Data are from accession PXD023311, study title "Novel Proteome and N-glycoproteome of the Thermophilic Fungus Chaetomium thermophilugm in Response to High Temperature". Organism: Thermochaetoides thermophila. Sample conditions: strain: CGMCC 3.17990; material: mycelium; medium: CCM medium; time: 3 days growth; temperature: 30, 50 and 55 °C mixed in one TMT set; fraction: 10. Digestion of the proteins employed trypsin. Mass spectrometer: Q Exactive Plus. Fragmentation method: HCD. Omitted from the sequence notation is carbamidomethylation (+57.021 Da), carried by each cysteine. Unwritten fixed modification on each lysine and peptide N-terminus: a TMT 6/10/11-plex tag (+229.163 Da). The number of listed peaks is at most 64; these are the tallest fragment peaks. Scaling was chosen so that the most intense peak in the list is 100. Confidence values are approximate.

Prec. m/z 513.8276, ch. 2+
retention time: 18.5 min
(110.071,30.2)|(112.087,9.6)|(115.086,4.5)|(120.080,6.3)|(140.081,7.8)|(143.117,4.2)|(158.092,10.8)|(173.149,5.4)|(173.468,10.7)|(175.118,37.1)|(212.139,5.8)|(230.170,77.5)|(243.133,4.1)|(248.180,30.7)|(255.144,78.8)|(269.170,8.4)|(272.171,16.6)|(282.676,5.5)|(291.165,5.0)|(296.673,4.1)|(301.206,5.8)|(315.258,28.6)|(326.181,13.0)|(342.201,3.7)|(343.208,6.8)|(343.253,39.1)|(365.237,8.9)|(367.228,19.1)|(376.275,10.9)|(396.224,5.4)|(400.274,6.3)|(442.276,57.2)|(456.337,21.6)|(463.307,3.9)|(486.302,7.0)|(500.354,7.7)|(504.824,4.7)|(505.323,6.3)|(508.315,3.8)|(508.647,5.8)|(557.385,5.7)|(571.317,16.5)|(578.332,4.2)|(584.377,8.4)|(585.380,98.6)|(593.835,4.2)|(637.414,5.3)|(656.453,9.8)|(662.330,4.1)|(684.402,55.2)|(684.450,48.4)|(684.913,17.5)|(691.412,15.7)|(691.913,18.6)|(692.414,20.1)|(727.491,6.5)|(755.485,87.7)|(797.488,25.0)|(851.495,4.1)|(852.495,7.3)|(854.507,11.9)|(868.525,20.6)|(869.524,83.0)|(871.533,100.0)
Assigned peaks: 585.380 = b3, 755.485 = b5, 255.144 = y2-NH3, 230.170 = cleaved tag, 442.276 = y4, 684.402 = y6, 684.450 = b4, 343.253 = b1, 175.118 = y1, 315.258 = a1, 456.337 = b2, 272.171 = y2, 571.317 = y5, 326.181 = y3-NH3, 158.092 = y1-NH3, 656.453 = a4, 112.087 = R-NH3 immonium, 343.208 = y3, 727.491 = a5, 557.385 = a3, 504.824 = precursor-H2O++, 243.133 = internal IE, 342.201 = internal IEV
Rank 1: IIEVAPR
Chance of being right: 99%
Formula: C44[13C]4H84N11[15N]O12 | Precursor mass error: -2.9 ppm | Backbone bonds with an ion: 6 of 6 | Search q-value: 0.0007 | Source protein: Uncharacterized protein (CTHT_0068880, G0SH65) | Residues: 364-370 | Neutral mass: 1025.641 Da | Residues the ladder does not order: none